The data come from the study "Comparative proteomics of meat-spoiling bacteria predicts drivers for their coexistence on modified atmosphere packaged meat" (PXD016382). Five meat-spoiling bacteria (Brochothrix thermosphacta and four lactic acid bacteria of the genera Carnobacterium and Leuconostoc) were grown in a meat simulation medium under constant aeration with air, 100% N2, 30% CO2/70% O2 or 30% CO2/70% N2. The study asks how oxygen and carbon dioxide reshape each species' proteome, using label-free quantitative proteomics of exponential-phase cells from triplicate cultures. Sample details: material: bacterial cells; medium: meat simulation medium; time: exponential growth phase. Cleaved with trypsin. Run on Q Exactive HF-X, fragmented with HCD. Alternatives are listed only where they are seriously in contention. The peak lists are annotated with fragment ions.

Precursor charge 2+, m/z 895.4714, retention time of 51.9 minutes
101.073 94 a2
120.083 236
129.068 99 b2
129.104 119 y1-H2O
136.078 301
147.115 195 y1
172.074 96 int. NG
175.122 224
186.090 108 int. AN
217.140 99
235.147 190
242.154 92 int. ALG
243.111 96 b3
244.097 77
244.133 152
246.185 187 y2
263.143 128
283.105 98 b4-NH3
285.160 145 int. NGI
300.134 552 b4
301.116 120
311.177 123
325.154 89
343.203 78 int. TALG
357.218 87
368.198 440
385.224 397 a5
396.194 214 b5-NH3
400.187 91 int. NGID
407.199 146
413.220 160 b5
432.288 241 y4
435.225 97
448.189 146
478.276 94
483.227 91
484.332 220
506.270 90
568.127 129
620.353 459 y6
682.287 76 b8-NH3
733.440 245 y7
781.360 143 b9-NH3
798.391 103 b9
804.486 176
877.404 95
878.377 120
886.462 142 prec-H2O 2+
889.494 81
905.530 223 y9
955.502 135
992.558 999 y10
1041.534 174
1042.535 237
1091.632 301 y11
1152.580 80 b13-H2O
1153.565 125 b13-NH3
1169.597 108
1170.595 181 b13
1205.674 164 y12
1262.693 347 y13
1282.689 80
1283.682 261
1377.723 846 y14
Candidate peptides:
#1 GANGIDGNVSTALGMSVVK [99%]
PTMs: none; Formula: C74H128N22O27S; Theoretical neutral mass: 1788.9040 Da; Precursor mass error: +13.5 ppm; Taxon: Brochothrix thermosphacta; Order not fixed by the main ion series: G1-A2, T11-A12, G14-M15, S16-V17
Looks chimeric with: VYSGVLQSGSYVLNSSK (2+), giving 263.14 (b2), 407.20 (b4), 435.23 (y4), 506.27 (b5), 1041.53 (y10), 1169.60 (y11), 1282.69 (y12)